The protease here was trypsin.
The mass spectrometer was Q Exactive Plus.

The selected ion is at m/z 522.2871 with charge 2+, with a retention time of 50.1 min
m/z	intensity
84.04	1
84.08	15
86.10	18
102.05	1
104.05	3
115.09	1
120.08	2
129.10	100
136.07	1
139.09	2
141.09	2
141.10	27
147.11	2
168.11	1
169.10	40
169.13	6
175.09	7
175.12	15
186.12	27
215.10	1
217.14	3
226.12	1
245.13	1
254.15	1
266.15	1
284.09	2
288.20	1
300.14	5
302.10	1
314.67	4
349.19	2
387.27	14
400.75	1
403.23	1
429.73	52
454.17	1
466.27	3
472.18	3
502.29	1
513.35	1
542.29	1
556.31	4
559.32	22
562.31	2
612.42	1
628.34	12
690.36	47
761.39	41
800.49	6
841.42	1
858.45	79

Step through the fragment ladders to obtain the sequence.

With a charge of 2+, the precursor at m/z 522.2871 amounts to 1042.560 Da as a neutral molecule.

y series from the C-terminal end, starting value H2O + H+ (19.018):
y1 175.12: +156.10 = R
y2 288.20: +113.08 = L/I
y3 387.27: +99.07 = V
y4 502.29: +115.02 = D
y5 559.32: +57.03 = G
y6 690.36: +131.04 = M
y7 761.39: +71.03 = A
y8 858.45: +97.06 = P
End of the y ladder to MH+: 185.12 = tentatively G + K, order unknown

The steps fix [185.12]PAMGDVLR, where a mass stands for residues that they leave open. Each L may be isoleucine.

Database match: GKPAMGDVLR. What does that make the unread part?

The gap of 185.12 is GK, calculated 185.116.
Whole peptide: calculated 1042.559 Da, measured 1042.560.

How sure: 99%
Assigned peaks: y8 at 858.45 | y8++ at 429.73 | y6 at 690.36 | y7 at 761.39 | b2-NH3 at 169.10 | b2 at 186.12 | y5 at 559.32 | imm. L/I at 86.10 | y1 at 175.12 | imm. K-NH3 at 84.08 | y3 at 387.27 | PAM internal at 300.14 | PAMGD internal at 472.18 | imm. M at 104.05 | y8-NH3 at 841.42 | b2-H2O at 168.11 | y2 at 288.20 | y4 at 502.29 | b3-NH3 at 266.15 | y5-NH3 at 542.29